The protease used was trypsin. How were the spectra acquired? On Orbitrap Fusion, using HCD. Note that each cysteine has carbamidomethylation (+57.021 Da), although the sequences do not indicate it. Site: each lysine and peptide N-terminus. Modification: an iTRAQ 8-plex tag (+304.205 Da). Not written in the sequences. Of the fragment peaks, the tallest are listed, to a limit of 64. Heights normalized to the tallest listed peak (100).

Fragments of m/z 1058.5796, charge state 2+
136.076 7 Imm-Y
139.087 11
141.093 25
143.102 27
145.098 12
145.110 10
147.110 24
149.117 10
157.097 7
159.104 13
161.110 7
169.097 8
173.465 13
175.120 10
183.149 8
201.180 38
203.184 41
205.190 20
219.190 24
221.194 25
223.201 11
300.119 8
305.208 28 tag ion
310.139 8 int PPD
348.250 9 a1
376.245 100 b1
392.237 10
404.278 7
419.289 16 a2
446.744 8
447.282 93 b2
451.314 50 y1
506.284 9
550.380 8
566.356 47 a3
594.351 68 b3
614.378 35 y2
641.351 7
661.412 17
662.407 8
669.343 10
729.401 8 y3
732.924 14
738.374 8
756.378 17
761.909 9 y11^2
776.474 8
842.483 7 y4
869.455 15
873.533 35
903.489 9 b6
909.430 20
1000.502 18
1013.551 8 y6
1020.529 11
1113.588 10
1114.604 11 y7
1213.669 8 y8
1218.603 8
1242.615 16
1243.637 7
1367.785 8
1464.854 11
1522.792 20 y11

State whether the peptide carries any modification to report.
The answer is no.

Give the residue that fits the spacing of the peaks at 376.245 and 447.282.
Gap: 71.037 | Match: alanine (A) | Residue mass: 71.037

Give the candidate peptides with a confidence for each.
AAFPPDVTGNLDYK
Est. probability: 99%

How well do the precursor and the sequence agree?
Against the calculated m/z of 1058.5804, the error is -0.7 ppm.

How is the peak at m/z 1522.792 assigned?
Assignment for m/z 1522.792: y11, i.e. the last 11 residues (PPDVTGNLDYK), charge 1+.

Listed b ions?
b1, b2, b3 and b6.